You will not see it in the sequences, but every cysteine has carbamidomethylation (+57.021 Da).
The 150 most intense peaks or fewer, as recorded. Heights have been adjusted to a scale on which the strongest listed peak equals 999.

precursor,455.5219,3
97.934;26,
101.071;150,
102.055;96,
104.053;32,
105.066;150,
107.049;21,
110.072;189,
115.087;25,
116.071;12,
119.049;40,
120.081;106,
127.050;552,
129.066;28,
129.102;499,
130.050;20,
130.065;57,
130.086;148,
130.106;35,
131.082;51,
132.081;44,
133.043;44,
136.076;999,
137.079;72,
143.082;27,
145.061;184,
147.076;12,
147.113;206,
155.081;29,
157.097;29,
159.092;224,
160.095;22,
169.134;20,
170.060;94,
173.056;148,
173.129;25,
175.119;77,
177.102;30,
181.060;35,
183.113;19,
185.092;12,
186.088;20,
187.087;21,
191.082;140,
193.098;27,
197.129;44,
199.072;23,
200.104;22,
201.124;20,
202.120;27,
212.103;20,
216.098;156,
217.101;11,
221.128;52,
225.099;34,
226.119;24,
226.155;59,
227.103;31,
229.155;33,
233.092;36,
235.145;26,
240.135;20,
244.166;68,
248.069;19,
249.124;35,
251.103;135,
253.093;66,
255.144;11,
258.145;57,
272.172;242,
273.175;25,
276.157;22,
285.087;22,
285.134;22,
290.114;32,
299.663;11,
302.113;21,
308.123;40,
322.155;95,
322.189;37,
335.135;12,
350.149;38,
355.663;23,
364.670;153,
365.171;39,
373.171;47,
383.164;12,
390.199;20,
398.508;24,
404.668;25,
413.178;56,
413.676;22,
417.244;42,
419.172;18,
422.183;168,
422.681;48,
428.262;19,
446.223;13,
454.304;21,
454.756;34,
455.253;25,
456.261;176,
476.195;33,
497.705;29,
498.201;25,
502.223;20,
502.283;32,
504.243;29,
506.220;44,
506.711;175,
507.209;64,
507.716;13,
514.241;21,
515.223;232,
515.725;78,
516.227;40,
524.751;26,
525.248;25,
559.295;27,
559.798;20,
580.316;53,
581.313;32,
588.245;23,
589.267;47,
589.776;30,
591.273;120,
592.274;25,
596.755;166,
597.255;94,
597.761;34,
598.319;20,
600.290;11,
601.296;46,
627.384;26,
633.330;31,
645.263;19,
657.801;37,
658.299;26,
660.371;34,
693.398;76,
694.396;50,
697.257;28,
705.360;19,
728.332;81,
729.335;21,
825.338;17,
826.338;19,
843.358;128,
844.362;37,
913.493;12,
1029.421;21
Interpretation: GDYWDHSNNEK
Posterior probability: 99%
Modifications: none; Molecular formula: C58H77N17O22; Calculated monoisotopic mass: 1363.5429 Da; Precursor error: +0.7 ppm; Measured neutral mass: 1363.544 Da
Explained peaks: 102.055: E immonium | 110.072: H immonium | 129.102: y1-H2O+ | 130.086: y1-NH3+ | 136.076: Y immonium | 137.079: Y immonium isotope | 145.061: a2+ | 147.113: y1+ | 159.092: W immonium | 160.095: W immonium isotope | 173.056: b2+ | 187.087: y3-NH3++ | 225.099: int HS | 253.093: int DH | 258.145: y2-H2O+ | 276.157: y2+ | 302.113: int WD | 308.123: a3+ | 322.155: int YW-CO | 350.149: int YW | 355.663: y6-H2O++ | 364.670: y6++ | 365.171: y6++ isotope | 373.171: y3-NH3+ | 390.199: y3+ | 413.178: y7-H2O++ | 413.676: y7-H2O++ isotope | 422.183: y7++ | 422.681: y7++ isotope | 504.243: y4+ | 506.220: y8-H2O++ | 506.711: y8-NH3++ | 507.209: y8-NH3++ isotope | 515.223: y8++ | 515.725: y8++ isotope | 516.227: y8++ 2nd isotope | 588.245: y9-NH3++ | 591.273: y5+ | 592.274: y5+ isotope | 596.755: y9++ | 597.255: y9++ isotope | 597.761: y9++ 2nd isotope | 645.263: y10-H2O++ | 728.332: y6+ | 729.335: y6+ isotope | 826.338: y7-NH3+ | 843.358: y7+ | 844.362: y7+ isotope

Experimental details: The biological source of the sample is Nematostella vectensis. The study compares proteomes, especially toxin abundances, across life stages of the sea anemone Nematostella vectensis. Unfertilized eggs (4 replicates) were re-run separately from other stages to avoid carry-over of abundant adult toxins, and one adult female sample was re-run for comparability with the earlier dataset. Proteins were digested with trypsin. Which instrument and fragmentation? Q Exactive and HCD.